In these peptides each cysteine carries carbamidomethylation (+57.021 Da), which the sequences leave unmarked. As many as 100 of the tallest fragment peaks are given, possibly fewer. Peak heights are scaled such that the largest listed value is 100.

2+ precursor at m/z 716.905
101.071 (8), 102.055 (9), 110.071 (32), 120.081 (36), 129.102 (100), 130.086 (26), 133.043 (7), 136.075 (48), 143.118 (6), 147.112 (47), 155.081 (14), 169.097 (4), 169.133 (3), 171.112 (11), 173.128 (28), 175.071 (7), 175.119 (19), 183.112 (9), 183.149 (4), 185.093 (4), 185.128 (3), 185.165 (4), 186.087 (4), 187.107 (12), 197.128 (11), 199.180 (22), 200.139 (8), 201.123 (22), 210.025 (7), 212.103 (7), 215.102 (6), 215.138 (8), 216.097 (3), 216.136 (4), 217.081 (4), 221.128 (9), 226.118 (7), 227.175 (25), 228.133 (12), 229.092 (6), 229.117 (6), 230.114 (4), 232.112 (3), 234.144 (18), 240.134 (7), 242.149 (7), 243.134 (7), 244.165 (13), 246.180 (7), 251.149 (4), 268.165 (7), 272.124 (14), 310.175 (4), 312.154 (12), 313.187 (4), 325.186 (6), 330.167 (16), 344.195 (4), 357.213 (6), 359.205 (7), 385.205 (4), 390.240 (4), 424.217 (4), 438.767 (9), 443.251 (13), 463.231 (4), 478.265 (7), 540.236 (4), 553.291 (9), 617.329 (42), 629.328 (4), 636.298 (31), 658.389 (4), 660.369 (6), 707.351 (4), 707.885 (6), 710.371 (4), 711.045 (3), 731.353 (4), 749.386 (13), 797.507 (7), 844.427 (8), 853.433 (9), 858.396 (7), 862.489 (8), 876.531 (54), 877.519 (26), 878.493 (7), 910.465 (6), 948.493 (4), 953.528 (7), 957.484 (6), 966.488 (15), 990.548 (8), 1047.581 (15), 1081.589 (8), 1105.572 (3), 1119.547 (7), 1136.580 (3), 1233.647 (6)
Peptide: LSELLKIPDNYK (prob. 0.99)
Calculated mass: 1431.7973 Da
Source protein: phosphoserine transaminase (100116064, A0A7M7LLB6)
Taxon: Nasonia vitripennis
Order not shown by the fragments: L5-K6, P8-D9
Matched peaks:
129.10,y1-H2O
136.08,immonium Y
147.11,y1
636.30,y5
173.13,a2
130.09,y1-NH3
201.12,b2
330.17,b3
749.39,y6
443.25,b4
312.15,b3-H2O
102.06,immonium E
183.11,b2-H2O
990.55,y8
797.51,b7
660.37,y11++
424.22,y3
310.18,y2

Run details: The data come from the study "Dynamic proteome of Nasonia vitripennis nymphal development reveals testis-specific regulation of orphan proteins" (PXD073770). Material from Nasonia vitripennis was analysed. Digestion enzyme: trypsin. MS used: Q Exactive HF.